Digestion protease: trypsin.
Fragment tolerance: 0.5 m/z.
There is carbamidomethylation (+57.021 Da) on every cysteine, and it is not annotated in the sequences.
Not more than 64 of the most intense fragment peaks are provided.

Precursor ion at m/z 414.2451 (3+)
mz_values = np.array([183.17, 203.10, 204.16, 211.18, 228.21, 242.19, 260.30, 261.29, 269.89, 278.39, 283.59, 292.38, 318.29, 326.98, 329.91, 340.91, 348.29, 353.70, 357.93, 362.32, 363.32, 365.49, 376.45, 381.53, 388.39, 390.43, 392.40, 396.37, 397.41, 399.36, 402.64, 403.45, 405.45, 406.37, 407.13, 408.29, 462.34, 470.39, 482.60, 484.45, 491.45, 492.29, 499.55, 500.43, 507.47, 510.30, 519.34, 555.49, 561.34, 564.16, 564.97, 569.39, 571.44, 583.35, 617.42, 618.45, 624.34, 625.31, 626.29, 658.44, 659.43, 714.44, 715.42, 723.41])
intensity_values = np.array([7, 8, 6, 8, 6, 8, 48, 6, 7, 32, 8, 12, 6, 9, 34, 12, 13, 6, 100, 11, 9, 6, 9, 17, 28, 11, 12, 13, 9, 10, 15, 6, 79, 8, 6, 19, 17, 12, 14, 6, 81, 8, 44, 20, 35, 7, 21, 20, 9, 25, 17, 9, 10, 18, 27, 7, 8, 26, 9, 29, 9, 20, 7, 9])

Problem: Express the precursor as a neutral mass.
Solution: It is 1239.713 Da, since (m/z − 1.00728) × 3 gives that value.

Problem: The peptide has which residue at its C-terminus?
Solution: K (lysine).

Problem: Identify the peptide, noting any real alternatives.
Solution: LNNKLPVSDIK (confident, 99%)

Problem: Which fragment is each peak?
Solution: 491.45 -> b9^2, 260.30 -> y2, 507.47 -> y9^2, 329.91 -> y6^2, 658.44 -> y6, 583.35 -> b5, 462.34 -> y4, 292.38 -> b5^2, 470.39 -> b4, 340.91 -> b6^2, 390.43 -> b7^2, 561.34 -> y5, 659.43 -> y6 isotope, 211.18 -> b2-NH3, 242.19 -> y2-H2O, 228.21 -> b2

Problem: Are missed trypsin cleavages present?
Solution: The count is 1, after K4.

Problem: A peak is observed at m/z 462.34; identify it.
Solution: m/z 462.34 is due to y4, that is, the last 4 residues (SDIK), charge 1+.